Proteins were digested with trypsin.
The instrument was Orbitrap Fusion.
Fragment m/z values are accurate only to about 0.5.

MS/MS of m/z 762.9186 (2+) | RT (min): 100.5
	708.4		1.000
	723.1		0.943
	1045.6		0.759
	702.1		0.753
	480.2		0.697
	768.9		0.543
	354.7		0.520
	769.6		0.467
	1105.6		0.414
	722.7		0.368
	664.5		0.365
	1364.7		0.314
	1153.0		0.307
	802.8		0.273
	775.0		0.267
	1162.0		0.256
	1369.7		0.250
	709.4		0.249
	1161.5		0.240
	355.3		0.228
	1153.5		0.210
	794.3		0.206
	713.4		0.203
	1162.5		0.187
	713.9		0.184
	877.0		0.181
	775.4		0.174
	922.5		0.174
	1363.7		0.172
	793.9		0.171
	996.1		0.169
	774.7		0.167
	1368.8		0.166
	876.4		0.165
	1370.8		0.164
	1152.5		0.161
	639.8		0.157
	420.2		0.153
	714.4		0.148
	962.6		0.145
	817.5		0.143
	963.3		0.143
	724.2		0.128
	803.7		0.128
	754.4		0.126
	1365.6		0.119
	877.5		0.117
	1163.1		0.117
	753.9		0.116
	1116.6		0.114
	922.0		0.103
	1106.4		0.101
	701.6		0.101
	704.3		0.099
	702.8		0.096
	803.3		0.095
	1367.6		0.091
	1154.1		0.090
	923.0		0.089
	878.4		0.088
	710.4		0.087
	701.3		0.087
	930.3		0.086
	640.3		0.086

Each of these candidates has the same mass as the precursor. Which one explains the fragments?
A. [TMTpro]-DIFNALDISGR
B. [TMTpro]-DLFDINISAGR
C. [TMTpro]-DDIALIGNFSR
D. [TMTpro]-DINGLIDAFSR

Answer: D, [TMTpro]-DINGLIDAFSR.

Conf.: near certain, 99%
Fragment ions: 354.7 is y6^2; 420.2 is b1; 480.2 is y4; 704.3 is b4; 708.4 is y6; 709.4 is y6 iso1; 753.9 is precursor-18^2; 817.5 is b5; 1045.6 is b7; 1105.6 is y10; 1116.6 is b8